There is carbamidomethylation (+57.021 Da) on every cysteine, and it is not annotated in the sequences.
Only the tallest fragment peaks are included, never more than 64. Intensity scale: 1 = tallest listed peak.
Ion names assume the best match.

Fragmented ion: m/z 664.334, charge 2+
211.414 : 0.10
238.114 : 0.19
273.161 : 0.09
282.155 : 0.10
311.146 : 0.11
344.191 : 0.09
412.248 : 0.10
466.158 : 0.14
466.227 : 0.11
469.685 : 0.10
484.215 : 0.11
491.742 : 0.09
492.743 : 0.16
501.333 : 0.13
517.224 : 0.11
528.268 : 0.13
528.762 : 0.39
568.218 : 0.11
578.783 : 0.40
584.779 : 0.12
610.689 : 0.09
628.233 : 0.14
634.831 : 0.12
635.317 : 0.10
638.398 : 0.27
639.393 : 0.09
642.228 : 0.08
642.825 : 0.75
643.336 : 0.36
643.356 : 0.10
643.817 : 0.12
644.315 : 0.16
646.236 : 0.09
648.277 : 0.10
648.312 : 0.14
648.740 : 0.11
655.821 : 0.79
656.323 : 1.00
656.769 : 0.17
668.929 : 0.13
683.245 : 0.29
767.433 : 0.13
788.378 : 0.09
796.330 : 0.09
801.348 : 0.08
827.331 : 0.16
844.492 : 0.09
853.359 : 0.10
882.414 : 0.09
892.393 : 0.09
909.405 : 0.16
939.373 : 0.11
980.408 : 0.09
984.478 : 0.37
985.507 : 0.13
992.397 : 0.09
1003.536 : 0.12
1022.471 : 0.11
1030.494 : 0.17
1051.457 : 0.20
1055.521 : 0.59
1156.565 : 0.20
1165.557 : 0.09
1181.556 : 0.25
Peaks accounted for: 501.333 = y4; 638.398 = y5; 767.433 = y6; 984.478 = y8; 492.743 = y8++; 1055.521 = y9; 528.268 = y9++; 1156.565 = y10; 578.783 = y10++; 273.161 = b2; 344.191 = b3; 827.331 = b7; 1181.556 = b10; 469.685 = b8-NH3++; 1051.457 = b9-NH3; 655.821 = parent-NH3++; 656.323 = parent-NH3++ isotope
Leading candidate: K[+43.0058]TAGCEHQLLK (strong)
Molecular formula: C55H94N18O18S
Monoisotopic mass: 1326.6714 Da
Cleavages seen: 7 of 10
Neutral mass: 1326.653 Da

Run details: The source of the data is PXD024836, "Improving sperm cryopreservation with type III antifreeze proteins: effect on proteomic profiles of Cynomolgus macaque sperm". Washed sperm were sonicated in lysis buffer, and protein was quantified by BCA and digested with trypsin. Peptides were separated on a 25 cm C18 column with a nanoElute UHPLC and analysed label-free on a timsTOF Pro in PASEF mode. Experimental condition: organism: Macaca fascicularis; material: sperm. The peptides result from digestion with trypsin. Spectrometer: timsTOF Pro.